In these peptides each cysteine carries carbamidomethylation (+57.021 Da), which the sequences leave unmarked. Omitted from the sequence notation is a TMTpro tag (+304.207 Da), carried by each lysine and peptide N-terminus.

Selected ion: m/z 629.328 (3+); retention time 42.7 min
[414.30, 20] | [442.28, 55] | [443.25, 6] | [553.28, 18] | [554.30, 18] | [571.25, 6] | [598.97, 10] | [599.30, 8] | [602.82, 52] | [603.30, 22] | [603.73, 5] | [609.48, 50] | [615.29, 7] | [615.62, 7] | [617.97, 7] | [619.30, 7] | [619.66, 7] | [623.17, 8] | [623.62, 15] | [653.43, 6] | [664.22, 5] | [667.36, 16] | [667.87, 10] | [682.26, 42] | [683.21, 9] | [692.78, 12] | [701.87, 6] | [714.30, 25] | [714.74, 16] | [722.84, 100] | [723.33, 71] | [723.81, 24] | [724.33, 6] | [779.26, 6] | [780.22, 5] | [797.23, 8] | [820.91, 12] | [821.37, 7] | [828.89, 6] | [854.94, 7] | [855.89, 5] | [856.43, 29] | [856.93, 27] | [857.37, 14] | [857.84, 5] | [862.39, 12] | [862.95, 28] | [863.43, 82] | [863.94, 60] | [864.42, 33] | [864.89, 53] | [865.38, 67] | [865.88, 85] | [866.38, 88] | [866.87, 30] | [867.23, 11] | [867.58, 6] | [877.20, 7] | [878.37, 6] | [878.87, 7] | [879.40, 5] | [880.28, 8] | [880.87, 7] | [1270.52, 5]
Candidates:
1. HPPSPIRDECFAR [99%]
Mods: only the fixed ones
Calculated monoisotopic mass: 1884.9589 Da
Bond coverage: 6 of 12
From protein: Extracellular matrix protein 1 (ECM1, A0A5K1UPK1)
Species: Macaca mulatta
Order not shown by the fragments: P2-R7, C10-F11
Matched peaks: a1 414.30; b1 442.28; b1 iso1 443.25; y4 553.28; b8^2+ 602.82; p-H2O^3+ 623.62; y5-H2O 664.22; b9^2+ 667.36; y5 682.26; y5 iso1 683.21; y12^2+ 722.84; y6 797.23; b11^2+ 820.91; b12^2+ 856.43

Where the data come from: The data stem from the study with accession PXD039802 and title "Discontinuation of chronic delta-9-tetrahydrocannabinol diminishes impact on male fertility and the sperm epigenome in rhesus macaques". The sample derives from Macaca mulatta. Sample details: run type: fraction series; material: seminal fluid; mixed conditions: pre-THC, moderate THC, heavy THC and post-discontinuation samples plus pooled reference. Digestion was done with trypsin. Acquired on Orbitrap Fusion. Expect fragment mass errors of up to 0.5 m/z.